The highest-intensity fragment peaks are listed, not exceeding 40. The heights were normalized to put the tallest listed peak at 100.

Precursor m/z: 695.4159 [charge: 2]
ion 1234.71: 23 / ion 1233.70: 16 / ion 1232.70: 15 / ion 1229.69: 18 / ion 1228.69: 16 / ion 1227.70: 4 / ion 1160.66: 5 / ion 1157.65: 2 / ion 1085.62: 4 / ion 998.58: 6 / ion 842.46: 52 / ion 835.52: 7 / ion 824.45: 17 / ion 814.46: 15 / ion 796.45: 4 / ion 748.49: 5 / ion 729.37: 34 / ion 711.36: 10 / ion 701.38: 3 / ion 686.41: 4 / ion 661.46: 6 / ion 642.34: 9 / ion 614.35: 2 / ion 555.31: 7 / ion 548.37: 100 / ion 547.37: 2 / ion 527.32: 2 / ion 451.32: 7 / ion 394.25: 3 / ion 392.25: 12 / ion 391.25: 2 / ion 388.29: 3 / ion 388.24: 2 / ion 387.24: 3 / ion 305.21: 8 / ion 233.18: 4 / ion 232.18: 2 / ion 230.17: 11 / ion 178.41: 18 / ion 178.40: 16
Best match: (+304.21)-SYSSIPK(+304.21)
Assignment confidence: near certain
Elemental formula: C51[13C]14H106N10[15N]4O18
Monoisotopic mass: 1388.8161 Da
Share of listed intensity explained: 64%
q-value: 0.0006
Protein: Filamin-C (FLNC, Q14315)
Taxon: Homo sapiens
Precursor neutral mass: 1388.817 Da
Order taken from the database: none
Peak annotations: 451.32 = y1 | 548.37 = y2 | 661.46 = y3 | 748.49 = y4 | 835.52 = y5 | 998.58 = y6 | 392.25 = b1 | 555.31 = b2 | 642.34 = b3 | 729.37 = b4 | 842.46 = b5 | 711.36 = b4-H2O | 824.45 = b5-H2O | 527.32 = a2 | 614.35 = a3 | 701.38 = a4 | 814.46 = a5 | 686.41 = prec-H2O²⁺ | 305.21 = intact tag

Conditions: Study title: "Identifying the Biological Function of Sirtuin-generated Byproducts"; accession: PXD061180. This one is from Homo sapiens. Experimental condition: strain: HCT116; material: cell lysate; extract: soluble fraction after 48-58 °C heat gradient; multiplexed treatments: water control, O-acetyl-ADP-ribose, ADP-ribose, nicotinamide, NAD, AMP (1 mM each). Digestion was done with trypsin. How were the spectra acquired? On Orbitrap Fusion Lumos, using HCD.